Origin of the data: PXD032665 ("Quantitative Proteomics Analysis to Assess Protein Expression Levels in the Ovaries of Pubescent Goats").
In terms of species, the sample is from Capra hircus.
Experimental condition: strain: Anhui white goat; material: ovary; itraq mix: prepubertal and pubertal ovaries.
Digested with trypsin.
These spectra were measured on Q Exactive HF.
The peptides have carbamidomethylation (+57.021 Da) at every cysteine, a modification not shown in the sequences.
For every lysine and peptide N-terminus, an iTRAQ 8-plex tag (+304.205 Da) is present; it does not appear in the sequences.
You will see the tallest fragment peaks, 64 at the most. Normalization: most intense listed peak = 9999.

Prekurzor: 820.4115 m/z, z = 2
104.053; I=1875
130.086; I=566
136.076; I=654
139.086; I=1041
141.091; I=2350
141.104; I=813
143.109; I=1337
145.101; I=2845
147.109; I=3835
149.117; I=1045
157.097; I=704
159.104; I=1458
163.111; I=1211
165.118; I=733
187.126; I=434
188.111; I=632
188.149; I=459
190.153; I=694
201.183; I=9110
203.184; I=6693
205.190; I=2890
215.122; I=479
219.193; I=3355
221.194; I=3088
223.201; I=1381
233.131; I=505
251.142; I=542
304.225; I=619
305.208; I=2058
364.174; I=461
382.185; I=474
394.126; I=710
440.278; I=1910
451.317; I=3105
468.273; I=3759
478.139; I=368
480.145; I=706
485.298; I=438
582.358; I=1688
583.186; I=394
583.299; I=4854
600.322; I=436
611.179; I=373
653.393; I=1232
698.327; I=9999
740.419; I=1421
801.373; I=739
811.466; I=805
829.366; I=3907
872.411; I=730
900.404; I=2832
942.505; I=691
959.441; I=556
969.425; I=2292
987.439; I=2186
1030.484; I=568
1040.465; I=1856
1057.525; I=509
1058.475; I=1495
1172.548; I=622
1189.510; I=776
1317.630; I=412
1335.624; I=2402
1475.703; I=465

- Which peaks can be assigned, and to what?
  y1 (451.317), y2 (582.358), y3 (653.393), y4 (740.419), y5 (811.466), y6 (942.505), y7 (1057.525), y8 (1172.548), b1 (468.273), b2 (583.299), b3 (698.327), b4 (829.366), b5 (900.404), b6 (987.439), b7 (1058.475), b8 (1189.510), b6-H2O (969.425), b7-H2O (1040.465), a1 (440.278), a4 (801.373), a5 (872.411), a6 (959.441), a7 (1030.484), imm. M (104.053), imm. Y (136.076)

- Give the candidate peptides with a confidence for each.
  YDDMASAMK
P(correct): 0.99